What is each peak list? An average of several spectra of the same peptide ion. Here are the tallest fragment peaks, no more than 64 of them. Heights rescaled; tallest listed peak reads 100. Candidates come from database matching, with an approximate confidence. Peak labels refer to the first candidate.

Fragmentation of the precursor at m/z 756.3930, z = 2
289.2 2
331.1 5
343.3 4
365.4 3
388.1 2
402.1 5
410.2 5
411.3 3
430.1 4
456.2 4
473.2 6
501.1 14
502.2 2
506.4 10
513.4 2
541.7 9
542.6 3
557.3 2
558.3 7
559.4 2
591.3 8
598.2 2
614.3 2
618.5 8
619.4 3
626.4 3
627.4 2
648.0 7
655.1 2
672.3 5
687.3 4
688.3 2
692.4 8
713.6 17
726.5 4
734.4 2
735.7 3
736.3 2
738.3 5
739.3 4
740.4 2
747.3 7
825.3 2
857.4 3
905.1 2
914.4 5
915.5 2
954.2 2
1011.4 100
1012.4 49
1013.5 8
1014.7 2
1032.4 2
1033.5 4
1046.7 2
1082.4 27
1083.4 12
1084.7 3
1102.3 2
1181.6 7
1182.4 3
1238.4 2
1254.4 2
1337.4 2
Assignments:
b3	331.1
a4	402.1
b4	430.1
a5	473.2
b5	501.1
b5 iso1	502.2
y9^2	506.4
y10^2	541.7
y4	558.3
y4 iso1	559.4
y11^2	591.3
b6	598.2
y12^2	648.0
y5	687.3
y5 iso1	688.3
b8-H2O	736.3
precursor-H2O^2	747.3
y7	857.4
y8	914.4
y8 iso1	915.5
y9	1011.4
y9 iso1	1012.4
y10	1082.4
y10 iso1	1083.4
y11	1181.6
y11 iso1	1182.4
Assignment: GC[Carbamidomethyl]IVAPGVAEFHVR, probability 99%
Mods: carbamidomethylation on C2
Chemical formula: C67H106N20O18S
Monoisotopic mass: 1510.7715 Da
Share of listed intensity explained: 69%
Source protein: Pyridoxal kinase PdxY (pdxY, P77150)
Protein positions: 121-134
Protein's organism: Escherichia coli
Stretches of unproven order: G1-C2, V8-A9, F11-R14

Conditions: Sampled organism(s): Escherichia coli. Fragmentation method: CID. Fragments were measured at unit resolution, so match them within 0.5 m/z.